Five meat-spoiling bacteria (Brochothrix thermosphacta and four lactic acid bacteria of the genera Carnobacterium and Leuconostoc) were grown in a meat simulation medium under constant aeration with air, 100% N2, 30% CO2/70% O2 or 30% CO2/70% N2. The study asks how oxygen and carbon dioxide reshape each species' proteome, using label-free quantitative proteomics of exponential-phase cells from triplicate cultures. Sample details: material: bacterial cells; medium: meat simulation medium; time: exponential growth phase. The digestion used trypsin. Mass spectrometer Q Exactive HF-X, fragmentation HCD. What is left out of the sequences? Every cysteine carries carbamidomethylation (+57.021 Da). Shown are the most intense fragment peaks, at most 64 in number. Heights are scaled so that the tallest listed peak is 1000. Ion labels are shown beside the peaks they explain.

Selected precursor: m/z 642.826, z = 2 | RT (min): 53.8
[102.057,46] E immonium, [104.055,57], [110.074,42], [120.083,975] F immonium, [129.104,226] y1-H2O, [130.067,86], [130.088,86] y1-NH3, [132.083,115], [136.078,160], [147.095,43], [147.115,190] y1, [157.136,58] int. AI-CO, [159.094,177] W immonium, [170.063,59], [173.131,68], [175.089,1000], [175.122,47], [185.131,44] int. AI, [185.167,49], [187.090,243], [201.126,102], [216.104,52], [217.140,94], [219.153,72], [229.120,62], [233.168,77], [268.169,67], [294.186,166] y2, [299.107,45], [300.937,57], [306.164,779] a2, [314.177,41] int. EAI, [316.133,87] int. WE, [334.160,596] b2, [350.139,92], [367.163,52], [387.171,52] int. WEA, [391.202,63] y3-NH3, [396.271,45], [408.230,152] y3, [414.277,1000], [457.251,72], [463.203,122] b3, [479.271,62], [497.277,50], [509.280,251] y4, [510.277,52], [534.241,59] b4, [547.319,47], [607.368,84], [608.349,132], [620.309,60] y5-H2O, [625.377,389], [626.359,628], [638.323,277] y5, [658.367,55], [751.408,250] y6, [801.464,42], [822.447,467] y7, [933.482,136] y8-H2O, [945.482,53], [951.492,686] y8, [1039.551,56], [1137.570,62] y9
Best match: FWEAIETNFK
Posterior probability: 0.99
Modified residues: none
Matched intensity: 53%
Cleavages seen: 9 of 9
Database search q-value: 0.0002
Order taken from the database: none